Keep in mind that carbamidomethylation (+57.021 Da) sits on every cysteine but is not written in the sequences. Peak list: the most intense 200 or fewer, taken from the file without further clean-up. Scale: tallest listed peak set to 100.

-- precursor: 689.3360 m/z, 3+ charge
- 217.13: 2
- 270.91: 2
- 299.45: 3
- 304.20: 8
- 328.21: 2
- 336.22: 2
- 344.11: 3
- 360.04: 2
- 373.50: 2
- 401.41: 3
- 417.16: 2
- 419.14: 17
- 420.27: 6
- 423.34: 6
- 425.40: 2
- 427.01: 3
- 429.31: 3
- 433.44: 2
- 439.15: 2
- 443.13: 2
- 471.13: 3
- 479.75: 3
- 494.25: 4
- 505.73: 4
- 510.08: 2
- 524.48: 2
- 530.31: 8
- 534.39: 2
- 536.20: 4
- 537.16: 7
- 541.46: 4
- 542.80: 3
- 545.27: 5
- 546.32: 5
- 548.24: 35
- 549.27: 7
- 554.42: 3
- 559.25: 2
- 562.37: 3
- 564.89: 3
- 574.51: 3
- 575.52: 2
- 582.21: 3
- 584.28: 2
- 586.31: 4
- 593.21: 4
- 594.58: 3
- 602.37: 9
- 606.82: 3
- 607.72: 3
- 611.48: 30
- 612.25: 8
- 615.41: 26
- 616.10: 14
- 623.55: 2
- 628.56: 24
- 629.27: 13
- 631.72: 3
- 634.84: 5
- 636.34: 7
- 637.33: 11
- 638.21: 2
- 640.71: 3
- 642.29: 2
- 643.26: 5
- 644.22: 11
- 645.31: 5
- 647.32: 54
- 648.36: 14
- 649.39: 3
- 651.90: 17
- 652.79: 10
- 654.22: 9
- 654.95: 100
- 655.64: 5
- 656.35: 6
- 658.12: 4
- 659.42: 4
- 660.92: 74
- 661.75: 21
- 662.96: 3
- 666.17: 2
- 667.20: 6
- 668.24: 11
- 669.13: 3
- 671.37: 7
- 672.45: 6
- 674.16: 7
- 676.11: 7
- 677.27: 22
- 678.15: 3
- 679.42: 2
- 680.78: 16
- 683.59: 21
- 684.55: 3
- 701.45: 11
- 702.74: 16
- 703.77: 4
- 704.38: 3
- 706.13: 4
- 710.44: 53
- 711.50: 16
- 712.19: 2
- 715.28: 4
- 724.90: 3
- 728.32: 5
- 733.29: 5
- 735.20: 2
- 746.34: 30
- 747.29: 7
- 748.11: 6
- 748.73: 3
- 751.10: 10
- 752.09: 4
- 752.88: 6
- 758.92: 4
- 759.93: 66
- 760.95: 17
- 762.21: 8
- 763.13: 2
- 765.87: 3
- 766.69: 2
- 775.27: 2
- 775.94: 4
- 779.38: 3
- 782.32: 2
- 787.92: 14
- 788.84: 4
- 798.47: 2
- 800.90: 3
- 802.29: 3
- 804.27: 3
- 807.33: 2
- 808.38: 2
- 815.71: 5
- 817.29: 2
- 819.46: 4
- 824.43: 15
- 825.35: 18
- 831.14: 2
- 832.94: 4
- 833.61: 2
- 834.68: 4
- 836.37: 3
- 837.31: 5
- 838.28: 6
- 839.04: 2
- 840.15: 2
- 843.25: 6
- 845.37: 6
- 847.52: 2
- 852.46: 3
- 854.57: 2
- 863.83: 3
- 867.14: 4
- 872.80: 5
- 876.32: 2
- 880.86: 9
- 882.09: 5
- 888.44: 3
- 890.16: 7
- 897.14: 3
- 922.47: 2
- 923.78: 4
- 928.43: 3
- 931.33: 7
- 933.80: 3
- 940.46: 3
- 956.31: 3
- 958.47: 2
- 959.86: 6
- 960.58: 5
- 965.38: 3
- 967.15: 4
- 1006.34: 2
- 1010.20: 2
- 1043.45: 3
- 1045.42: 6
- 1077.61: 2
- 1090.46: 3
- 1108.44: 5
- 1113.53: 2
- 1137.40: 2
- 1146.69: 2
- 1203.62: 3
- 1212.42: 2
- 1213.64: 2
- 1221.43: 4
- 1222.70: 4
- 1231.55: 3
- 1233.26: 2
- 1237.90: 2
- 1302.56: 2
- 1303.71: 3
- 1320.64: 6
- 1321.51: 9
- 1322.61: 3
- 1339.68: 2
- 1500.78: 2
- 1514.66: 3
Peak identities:
304.20,y2
419.14,y3
420.27,y3 M+1
530.31,y4-18
548.24,y4
549.27,y4 M+1
602.37,b11-18^2+
611.48,b11^2+
629.27,y5-18
644.22,y11^2+
647.32,y5
648.36,y5 M+1
651.90,b12-18^2+
660.92,b12^2+
683.59,precursor-18^3+
710.44,b13^2+
746.34,y6
747.29,y6 M+1
751.10,b14-18^2+
759.93,b14^2+
762.21,b7-17
763.13,b7-17 M+1
779.38,b7
824.43,b15^2+
845.37,y7
1108.44,b10
1320.64,b12
Leading candidate: EDGSYNIETVLVVVEDER 0.90
Mods: none; Theoretical neutral mass: 2064.9851 Da; Precursor mass error: +0.5 ppm; Matched intensity: 38%; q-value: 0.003; Protein: V-type ATP synthase alpha chain (atpA, A0AAC9QWM9); Position in protein: 170-187; Taxon: Eubacterium limosum; Measured neutral mass: 2064.986 Da

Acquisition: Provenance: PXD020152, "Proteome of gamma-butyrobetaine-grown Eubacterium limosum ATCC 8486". Origin (species): Eubacterium limosum. Experimental condition: strain: ATCC 8486; genome: CP019962.1; material: cells; treatment: gamma-butyrobetaine as growth substrate; dose: 50 mM; medium: defined anaerobic low salt medium. The proteins underwent trypsin digestion. The spectra were recorded on Orbitrap Fusion. Fragments were measured at unit resolution, so match them within 0.5 m/z.